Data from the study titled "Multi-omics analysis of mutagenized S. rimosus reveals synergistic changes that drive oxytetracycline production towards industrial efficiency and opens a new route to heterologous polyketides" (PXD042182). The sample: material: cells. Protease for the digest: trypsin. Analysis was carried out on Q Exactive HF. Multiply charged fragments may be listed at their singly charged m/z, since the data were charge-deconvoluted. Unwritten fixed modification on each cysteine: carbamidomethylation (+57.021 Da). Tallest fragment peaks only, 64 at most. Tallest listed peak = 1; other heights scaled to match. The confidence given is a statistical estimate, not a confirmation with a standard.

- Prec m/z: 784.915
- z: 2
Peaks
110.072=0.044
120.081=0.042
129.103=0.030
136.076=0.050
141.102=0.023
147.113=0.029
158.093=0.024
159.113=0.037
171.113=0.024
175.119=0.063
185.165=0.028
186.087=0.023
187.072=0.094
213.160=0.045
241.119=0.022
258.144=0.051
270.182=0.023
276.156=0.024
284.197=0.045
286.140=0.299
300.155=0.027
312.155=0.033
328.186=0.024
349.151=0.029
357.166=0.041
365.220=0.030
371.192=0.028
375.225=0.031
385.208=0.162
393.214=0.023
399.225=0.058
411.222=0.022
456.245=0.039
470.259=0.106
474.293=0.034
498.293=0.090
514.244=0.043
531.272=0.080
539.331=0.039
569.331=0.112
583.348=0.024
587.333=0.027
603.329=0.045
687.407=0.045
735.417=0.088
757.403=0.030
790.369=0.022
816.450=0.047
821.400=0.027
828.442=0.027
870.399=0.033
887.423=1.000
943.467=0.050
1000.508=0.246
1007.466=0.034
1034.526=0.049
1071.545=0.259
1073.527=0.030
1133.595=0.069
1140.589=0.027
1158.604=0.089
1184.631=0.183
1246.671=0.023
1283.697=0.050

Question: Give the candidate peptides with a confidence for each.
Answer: DAVVLALPMQPVCR (99%)

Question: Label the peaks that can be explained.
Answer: 158.09 [y1-NH3], 171.11 [int AV], 175.12 [y1], 185.17 [int VL-CO], 187.07 [b2], 213.16 [int VL], 258.14 [a3], 270.18 [int AVV], 284.20 [int VLA], 286.14 [b3], 385.21 [b4], 498.29 [b5], 514.24 [y4-NH3], 531.27 [y4], 569.33 [b6], 790.37 [y6], 870.40 [y7-NH3], 887.42 [y7], 1000.51 [y8], 1071.55 [y9], 1184.63 [y10], 1283.70 [y11]

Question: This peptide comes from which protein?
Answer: DUF177 domain-containing protein (SRIMR7_11270, A0ABY3YZK4), residues 126 to 139.